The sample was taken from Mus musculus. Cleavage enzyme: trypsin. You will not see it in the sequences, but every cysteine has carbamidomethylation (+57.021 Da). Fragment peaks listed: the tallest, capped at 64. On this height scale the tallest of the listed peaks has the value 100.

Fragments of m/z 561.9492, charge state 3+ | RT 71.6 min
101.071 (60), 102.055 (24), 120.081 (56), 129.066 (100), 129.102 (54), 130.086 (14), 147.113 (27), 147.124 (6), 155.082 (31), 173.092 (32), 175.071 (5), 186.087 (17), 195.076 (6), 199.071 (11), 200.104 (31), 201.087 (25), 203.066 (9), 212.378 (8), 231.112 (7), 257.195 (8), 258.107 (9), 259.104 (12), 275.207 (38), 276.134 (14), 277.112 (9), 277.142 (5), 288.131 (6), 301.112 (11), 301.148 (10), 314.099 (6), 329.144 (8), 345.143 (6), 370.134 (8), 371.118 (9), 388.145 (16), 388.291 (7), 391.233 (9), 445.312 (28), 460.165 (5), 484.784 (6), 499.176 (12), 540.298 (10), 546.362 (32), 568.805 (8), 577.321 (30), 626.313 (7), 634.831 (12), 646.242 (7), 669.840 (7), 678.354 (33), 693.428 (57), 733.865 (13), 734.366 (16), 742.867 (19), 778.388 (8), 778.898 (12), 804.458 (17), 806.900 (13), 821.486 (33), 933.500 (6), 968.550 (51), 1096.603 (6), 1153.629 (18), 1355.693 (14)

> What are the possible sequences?
AGAESDGQFQFTGIKK (0.99)

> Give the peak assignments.
- 101.071: a2
- 102.055: imm E
- 120.081: imm F
- 129.066: b2
- 129.102: y1-H2O
- 130.086: y1-NH3
- 147.113: y1
- 173.092: int(AE-CO)
- 175.071: int(SD-CO)
- 186.087: int(GQ)
- 200.104: b3
- 201.087: int(AE)
- 203.066: int(SD)
- 257.195: y2-H2O
- 258.107: int(GAE)
- 275.207: y2
- 276.134: int(QF)
- 301.112: int(DGQ)
- 301.148: a4
- 329.144: b4
- 388.145: int(SDGQ)
- 388.291: y3
- 445.312: y4
- 484.784: y8²⁺
- 540.298: y9-NH3²⁺
- 546.362: y5
- 568.805: y10-NH3²⁺
- 577.321: y10²⁺
- 626.313: y11-NH3²⁺
- 634.831: y11²⁺
- 669.840: y12-NH3²⁺
- 678.354: y12²⁺
- 693.428: y6
- 733.865: y13-H2O²⁺
- 734.366: y13-NH3²⁺
- 742.867: y13²⁺
- 778.388: y14²⁺
- 804.458: y7-NH3
- 806.900: y15²⁺
- 821.486: y7
- 968.550: y8
- 1096.603: y9
- 1153.629: y10
- 1355.693: y12